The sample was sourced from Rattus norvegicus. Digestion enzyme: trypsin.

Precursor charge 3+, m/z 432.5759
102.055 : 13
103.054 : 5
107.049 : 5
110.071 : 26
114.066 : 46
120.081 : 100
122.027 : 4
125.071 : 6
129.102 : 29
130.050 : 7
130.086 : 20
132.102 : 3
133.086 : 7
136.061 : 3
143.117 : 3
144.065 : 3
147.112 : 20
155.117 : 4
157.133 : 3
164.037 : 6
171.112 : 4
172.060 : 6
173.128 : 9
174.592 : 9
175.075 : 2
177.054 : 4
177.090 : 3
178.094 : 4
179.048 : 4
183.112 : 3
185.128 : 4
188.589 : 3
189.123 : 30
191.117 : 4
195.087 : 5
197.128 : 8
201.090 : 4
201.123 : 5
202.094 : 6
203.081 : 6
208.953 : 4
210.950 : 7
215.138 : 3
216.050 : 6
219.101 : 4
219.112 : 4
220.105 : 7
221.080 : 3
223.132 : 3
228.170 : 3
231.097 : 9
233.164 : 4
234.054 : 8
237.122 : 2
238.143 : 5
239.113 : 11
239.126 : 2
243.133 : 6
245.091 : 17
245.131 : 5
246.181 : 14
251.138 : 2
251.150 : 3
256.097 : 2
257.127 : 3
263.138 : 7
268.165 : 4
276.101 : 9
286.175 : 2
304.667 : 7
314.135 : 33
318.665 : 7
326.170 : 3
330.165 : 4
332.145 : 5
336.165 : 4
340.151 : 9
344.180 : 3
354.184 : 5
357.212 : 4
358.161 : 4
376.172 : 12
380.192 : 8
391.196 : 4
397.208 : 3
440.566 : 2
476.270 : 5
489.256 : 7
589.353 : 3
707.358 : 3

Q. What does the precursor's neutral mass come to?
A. In daltons, 1294.706, from (m/z − 1.00728) × 3.

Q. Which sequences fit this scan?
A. HTHLFALTEVK
Reliability: 99%
Alternative assignments: none

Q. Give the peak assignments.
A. 147.11 = y1; 246.18 = y2; 476.27 = y4; 589.35 = y5; 239.11 = b2; 376.17 = b3; 188.59 = b3++; 489.26 = b4; 245.13 = b4++; 318.67 = b5++; 707.36 = b6; 354.18 = b6++; 129.10 = y1-H2O; 130.09 = y1-NH3; 228.17 = y2-H2O; 357.21 = y3-H2O; 286.18 = y5-H2O++; 358.16 = b3-H2O; 326.17 = LTE-H2O internal; 330.17 = TEV internal; 344.18 = LTE internal; 102.06 = imm. E; 110.07 = imm. H; 120.08 = imm. F

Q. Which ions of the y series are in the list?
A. y1, y2, y4 and y5.

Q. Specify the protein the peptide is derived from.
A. T-kininogen 2 (P08932), residues 172 to 182 (shared; other genes: 1).

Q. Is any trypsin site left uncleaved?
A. None.

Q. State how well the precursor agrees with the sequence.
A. The calculated m/z equals 432.5751; accordingly, the error equals +1.9 ppm.